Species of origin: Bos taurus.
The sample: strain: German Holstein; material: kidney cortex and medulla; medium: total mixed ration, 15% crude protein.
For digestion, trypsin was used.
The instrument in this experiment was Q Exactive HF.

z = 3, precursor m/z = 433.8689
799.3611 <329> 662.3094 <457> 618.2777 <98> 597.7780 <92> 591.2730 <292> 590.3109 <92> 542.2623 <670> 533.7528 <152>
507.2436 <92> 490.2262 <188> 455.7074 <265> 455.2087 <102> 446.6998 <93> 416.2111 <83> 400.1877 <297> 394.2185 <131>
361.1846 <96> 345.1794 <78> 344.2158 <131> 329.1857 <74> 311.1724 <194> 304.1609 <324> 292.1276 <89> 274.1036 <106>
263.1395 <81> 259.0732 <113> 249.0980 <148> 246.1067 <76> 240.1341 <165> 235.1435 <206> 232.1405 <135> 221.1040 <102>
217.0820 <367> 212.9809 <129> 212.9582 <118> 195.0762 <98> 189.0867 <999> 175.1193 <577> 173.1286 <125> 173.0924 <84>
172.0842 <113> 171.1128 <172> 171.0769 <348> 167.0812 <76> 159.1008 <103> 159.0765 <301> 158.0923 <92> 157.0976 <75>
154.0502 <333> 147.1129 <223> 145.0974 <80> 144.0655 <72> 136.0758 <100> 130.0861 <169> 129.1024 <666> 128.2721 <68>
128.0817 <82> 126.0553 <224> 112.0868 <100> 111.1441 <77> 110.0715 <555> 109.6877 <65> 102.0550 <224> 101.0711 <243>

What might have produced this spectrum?
SEGVQHATGEER - 0.99

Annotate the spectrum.
  175.1193 y1
  304.1609 y2
  490.2262 y4
  591.2730 y5
  662.3094 y6
  400.1877 y7^2+
  542.2623 y10^2+
  217.0820 b2
  274.1036 b3
  158.0923 y1-NH3
  455.2087 y8-H2O^2+
  455.7074 y8-NH3^2+
  533.7528 y10-NH3^2+
  597.7780 y11-H2O^2+
  189.0867 a2
  246.1067 a3
  129.1024 int(GV-CO)
  145.0974 int(AT-CO)
  157.0976 int(GV)
  159.0765 int(TG)
  173.0924 int(AT)
  101.0711 imm(Q)
  102.0550 imm(E)
  110.0715 imm(H)
  112.0868 imm(R-NH3)

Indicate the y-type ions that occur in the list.
y1, y2, y4, y5, y6, y7 and y10.

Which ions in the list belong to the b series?
b2 and b3.

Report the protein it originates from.
Craniofacial development protein 2 (CFDP2, O02751), residues 193 to 204.